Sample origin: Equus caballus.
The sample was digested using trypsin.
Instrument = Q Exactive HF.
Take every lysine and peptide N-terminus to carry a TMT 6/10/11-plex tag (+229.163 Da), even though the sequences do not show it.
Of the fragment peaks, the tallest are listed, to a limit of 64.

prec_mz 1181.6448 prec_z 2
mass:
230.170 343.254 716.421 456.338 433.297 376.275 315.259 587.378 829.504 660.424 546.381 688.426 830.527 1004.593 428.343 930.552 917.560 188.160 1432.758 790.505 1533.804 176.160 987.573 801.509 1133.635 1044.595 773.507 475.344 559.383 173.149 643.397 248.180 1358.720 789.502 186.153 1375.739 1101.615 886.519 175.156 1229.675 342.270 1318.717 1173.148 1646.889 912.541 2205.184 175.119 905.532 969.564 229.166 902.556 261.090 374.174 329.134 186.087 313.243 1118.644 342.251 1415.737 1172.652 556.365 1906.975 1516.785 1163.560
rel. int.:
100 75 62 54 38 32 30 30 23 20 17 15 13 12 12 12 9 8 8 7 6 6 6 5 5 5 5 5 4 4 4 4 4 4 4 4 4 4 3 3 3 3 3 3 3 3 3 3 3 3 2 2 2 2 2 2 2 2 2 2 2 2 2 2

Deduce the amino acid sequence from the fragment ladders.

The precursor has m/z 1181.6448 and charge 2+, which gives a neutral mass of 2361.275 Da.

y series (read from the C-terminus; start 19.018, water plus a proton):
y1 376.275: +357.257 = K(+229.16)
y2 433.297: +57.022 = G
y3 546.381: +113.084 = L/I
y4 660.424: +114.043 = N
y5 773.507: +113.083 = L/I
y6 830.527: +57.020 = G
y7 917.560: +87.033 = S
y8 1004.593: +87.033 = S
y9 1133.635: +129.042 = E
y11 1318.717: +185.082 = maybe A + N, or G + Q; order not shown
y12 1375.739: +57.022 = G
y13 1432.758: +57.019 = G
y14 1533.804: +101.046 = T
y15 1646.889: +113.085 = L/I
y17 1906.975: +260.086 = maybe E + M; order not shown
The whole peptide (MH+) lies 455.31 above the last y ion, matching a gap (residues unknown)

b series, read from the N-terminus, starting from a proton (1.007):
b1 343.254: +342.247 = L/I with the terminal +229.16
b2 456.338: +113.084 = L/I
b3 587.378: +131.040 = M
b4 716.421: +129.043 = E
b5 829.504: +113.083 = L/I
b6 930.552: +101.048 = T
b7 987.573: +57.021 = G
b8 1044.595: +57.022 = G
b9 1101.615: +57.020 = G
b10 1229.675: +128.060 = Q
b11 1358.720: +129.045 = E

Match: LIMELTGGGQESSGLNLGK, calculated mass 2361.298 Da. The ladders do not distinguish L from I.

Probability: 0.99
Annotation:
- 186.087: internal GQ
- 230.170: tag ion
- 261.090: internal ME
- 315.259: a1
- 343.254: b1
- 374.174: internal IME
- 376.275: y1
- 428.343: a2
- 433.297: y2
- 456.338: b2
- 546.381: y3
- 559.383: a3
- 587.378: b3
- 643.397: y4-NH3
- 660.424: y4
- 688.426: a4
- 716.421: b4
- 773.507: y5
- 801.509: a5
- 829.504: b5
- 830.527: y6
- 902.556: a6
- 912.541: b6-H2O
- 917.560: y7
- 930.552: b6
- 969.564: b7-H2O
- 987.573: b7
- 1004.593: y8
- 1044.595: b8
- 1101.615: b9
- 1133.635: y9
- 1172.652: parent-H2O²⁺
- 1173.148: parent-NH3²⁺
- 1229.675: b10
- 1318.717: y11
- 1358.720: b11
- 1375.739: y12
- 1415.737: y13-NH3
- 1432.758: y13
- 1516.785: y14-NH3
- 1533.804: y14
- 1646.889: y15
- 1906.975: y17